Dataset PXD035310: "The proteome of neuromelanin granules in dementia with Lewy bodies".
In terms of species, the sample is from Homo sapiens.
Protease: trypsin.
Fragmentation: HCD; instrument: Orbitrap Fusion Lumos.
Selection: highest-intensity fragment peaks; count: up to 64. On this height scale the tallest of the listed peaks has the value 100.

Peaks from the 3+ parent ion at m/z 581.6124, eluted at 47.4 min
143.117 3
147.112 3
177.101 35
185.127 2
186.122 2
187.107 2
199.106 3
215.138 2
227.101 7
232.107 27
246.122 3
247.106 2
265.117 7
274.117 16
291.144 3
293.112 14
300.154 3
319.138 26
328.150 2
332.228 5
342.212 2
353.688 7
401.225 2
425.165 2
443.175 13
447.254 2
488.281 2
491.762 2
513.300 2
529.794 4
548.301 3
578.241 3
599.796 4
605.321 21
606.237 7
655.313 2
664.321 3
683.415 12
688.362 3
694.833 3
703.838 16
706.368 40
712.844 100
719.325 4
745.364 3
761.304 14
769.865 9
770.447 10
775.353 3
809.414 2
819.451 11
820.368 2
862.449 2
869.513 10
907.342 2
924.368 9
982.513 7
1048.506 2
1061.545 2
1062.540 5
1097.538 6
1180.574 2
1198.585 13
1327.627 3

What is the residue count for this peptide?
A total of 15 residues.

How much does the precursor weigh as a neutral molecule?
Neutral mass: 1741.815 Da; formula: (m/z − 1.00728) × 3.

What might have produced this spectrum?
* (cam)-FNPETDYLTGTDGKK, 85%

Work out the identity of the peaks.
y1 = 147.112, a1 = 177.101, internal-GK = 186.122, internal-PE-CO = 199.106, internal-LT = 215.138, internal-PE = 227.101, a2 = 291.144, b2 = 319.138, internal-PET = 328.150, y3 = 332.228, y7^2+ = 353.688, y8-H2O^2+ = 401.225, internal-PETD = 443.175, y4 = 447.254, y9^2+ = 491.762, y5 = 548.301, y11^2+ = 599.796, y6 = 605.321, internal-PETDY = 606.237, y12-H2O^2+ = 655.313, y12^2+ = 664.321, y7-H2O = 688.362, y13-H2O^2+ = 703.838, y7 = 706.368, y13^2+ = 712.844, internal-PETDYL = 719.325, b6 = 761.304, y14^2+ = 769.865, y8 = 819.451, b7-NH3 = 907.342, b7 = 924.368, y9 = 982.513, y10 = 1097.538, y11-H2O = 1180.574, y11 = 1198.585, y12 = 1327.627

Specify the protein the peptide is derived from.
Aconitate hydratase, mitochondrial (ACO2, Q99798), residues 507 to 521.